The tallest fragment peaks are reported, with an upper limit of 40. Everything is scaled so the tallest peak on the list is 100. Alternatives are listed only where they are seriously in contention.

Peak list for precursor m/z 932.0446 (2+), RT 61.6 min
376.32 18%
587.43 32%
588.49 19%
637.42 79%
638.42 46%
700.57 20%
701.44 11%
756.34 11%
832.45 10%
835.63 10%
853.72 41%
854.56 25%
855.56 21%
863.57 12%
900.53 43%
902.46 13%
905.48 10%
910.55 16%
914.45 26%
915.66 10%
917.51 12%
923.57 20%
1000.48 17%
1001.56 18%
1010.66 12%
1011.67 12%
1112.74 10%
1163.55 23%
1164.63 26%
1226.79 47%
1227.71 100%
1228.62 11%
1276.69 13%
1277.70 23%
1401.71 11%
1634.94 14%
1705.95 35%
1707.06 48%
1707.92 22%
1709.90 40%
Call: (tmt)-K(tmt)IYFTDSSSK(tmt)
Confidence: 99%
Runners-up: n/a
Modified residues: a TMT 6/10/11-plex tag on the N-terminus, a TMT 6/10/11-plex tag on K1 and a TMT 6/10/11-plex tag on K10
Calculated mass: 1862.0758 Da
Explained intensity: 37%
Backbone bonds with an ion: 6 of 9
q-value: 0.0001
From protein: Adipocyte plasma membrane-associated protein (APMAP, Q9HDC9)
Position in protein: 211-220
Measured neutral mass: 1862.075 Da
Order taken from the database: T5-D6
Marked peaks:
y1: 376.32
y4: 637.42
y6: 853.72
y7: 1000.48
y8: 1163.55
y9: 1276.69
b1: 587.43
b2: 700.57
b3: 863.57
b4: 1010.66
b6: 1226.79
a3: 835.63
b2 isotope: 701.44
y6 isotope: 854.56

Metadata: Species sampled: Homo sapiens. The sample: fraction: 5. Peptides were generated by digestion with trypsin. Mass spectrometer Orbitrap Fusion Lumos, fragmentation CID. Fragment tolerance: 0.5 m/z.